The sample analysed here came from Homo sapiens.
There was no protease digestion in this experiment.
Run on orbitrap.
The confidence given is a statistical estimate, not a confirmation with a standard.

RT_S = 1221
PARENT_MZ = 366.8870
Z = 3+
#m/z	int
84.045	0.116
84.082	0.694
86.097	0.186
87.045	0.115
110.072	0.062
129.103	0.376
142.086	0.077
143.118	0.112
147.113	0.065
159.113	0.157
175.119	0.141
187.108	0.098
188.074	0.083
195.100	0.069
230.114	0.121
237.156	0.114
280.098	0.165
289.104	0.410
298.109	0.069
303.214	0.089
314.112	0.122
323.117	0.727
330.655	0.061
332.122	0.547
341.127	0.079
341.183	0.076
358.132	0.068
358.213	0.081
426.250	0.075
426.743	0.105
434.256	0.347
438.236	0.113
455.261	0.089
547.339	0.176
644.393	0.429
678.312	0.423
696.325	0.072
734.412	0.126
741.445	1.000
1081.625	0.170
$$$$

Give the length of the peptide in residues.
Peptide length = 9 residues.

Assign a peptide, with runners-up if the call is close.
  KTQPPLMKR: high

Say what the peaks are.
ion	m/z
immonium Q-17	84.045
immonium K-17	84.082
immonium L/I	86.097
y1	175.119
y2	303.214
b3-17	341.183
b3	358.213
y7-17^2	426.743
y3	434.256
b4-17	438.236
b4	455.261
y4	547.339
y5	644.393
y6	741.445